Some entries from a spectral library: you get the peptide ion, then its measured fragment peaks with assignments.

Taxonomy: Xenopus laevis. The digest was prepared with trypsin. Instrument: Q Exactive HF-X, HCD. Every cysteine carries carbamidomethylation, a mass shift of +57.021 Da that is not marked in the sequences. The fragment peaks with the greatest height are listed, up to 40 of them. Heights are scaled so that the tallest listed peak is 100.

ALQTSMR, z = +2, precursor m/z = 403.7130
101.07	14	imm. Q
110.07	6	?
112.09	3	imm. R-NH3
116.07	3	?
119.05	5	?
120.08	23	?
129.02	3	?
129.10	10	?
130.09	4	?
133.04	7	?
136.08	100	?
147.11	8	?
157.13	59	a2
158.09	3	y1-NH3
175.12	34	y1
185.08	5	?
185.09	3	?
185.13	14	b2
189.09	4	internal-TS
213.56	7	?
242.15	3	internal-LQ
283.14	20	?
288.20	6	?
289.13	8	y2-NH3
301.63	6	?
302.65	14	y5-H2O^2
306.16	3	y2
307.14	23	?
312.15	5	?
331.11	4	?
363.19	3	?
386.22	3	?
393.19	10	y3
408.19	6	?
494.24	32	y4
495.22	21	?
604.29	12	y5-H2O
605.27	13	y5-NH3
622.30	49	y5
642.29	11	?
Match confidence: almost certain

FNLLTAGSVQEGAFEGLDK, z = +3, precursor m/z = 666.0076
101.07	20	imm. Q
102.06	12	imm. E
116.14	12	?
116.89	12	?
120.08	68	imm. F
129.10	37	y1-H2O
130.07	26	?
136.08	20	?
147.11	31	y1
187.07	13	internal-EG
221.13	32	?
235.76	12	?
262.12	44	b2
262.14	25	y2
274.11	13	?
301.63	100	?
301.65	29	?
341.15	15	?
375.20	20	b3
432.25	20	y4
449.96	12	?
522.14	15	?
538.26	17	y10-H2O^2
549.26	14	?
561.29	26	y5
566.26	14	?
708.36	28	y6
711.87	18	?
775.34	15	?
786.41	17	b8-H2O
804.42	16	b8
836.42	35	y8
848.39	16	?
965.46	32	y9
1076.49	20	y10-NH3
1093.51	16	y10
1123.99	15	?
1265.96	12	?
1291.73	12	?
1658.73	13	?
Match confidence: almost certain

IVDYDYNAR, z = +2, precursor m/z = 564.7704
101.82	4	?
101.93	1	?
110.07	3	?
120.08	2	?
133.06	4	?
136.08	5	imm. Y
158.09	1	y1-NH3
171.11	1	?
173.06	4	?
175.12	10	y1
185.17	74	a2
185.18	2	?
187.11	2	internal-VD-CO
190.08	2	?
199.18	5	?
212.10	2	?
213.16	17	b2
213.80	6	?
215.10	2	internal-VD
229.13	1	y2-NH3
246.16	2	y2
251.10	7	internal-DY-CO
279.10	4	internal-DY
301.63	2	?
301.65	3	?
328.19	7	b3
343.17	4	y3-NH3
360.20	5	y3
394.12	4	internal-DYD
493.19	1	internal-VDYD
506.24	2	y4-NH3
523.26	35	y4
638.29	15	y5
646.27	1	?
672.41	2	?
801.35	36	y6
898.37	3	y7-H2O
899.35	3	y7-NH3
916.38	100	y7
1015.45	23	y8
Match confidence: almost certain

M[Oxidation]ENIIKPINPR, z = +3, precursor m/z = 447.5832
110.07	10	?
120.08	29	?
129.10	92	?
136.08	50	?
147.08	10	?
147.11	11	?
149.02	10	?
157.13	63	?
167.06	9	?
175.12	14	y1
183.15	11	?
185.13	20	?
200.14	21	?
213.73	15	?
228.13	11	?
249.16	9	?
255.14	11	y2-NH3
272.17	49	y2
298.68	22	y5^2
301.63	10	?
324.16	10	?
327.13	10	b3-CH4SO
356.16	19	?
359.03	16	?
361.02	42	?
362.72	10	y6^2
386.21	19	y3
391.13	9	b3
401.21	12	?
426.25	10	parent-CH4SO^3
440.21	12	b4-CH4SO
484.25	13	?
499.30	18	y4
548.25	34	?
596.35	100	y5
602.34	9	?
647.31	50	?
711.31	64	?
724.45	22	y6
837.53	11	y7
Match confidence: almost certain

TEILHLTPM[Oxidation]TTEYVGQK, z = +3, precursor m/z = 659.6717
101.07	9	imm. Q
103.12	10	?
110.07	11	imm. H
129.10	40	y1-H2O
133.06	31	?
136.08	13	imm. Y
147.11	13	y1
174.16	21	?
175.12	20	?
203.10	17	a2
213.31	9	?
213.32	13	?
226.08	8	?
227.07	11	?
231.10	22	b2
244.09	100	?
251.15	9	?
301.65	7	?
332.19	10	y3
357.18	20	?
364.23	7	internal-ILH
368.23	14	?
385.25	8	?
432.22	12	?
532.29	8	?
585.28	7	y10^2
594.32	14	b5
616.31	10	?
633.34	10	?
643.39	12	?
707.41	7	b6
723.37	9	y6
808.46	9	b7
824.42	7	y7
861.45	16	?
862.45	21	?
925.47	10	y8
960.52	17	?
961.52	25	?
1075.61	15	?
Match confidence: almost certain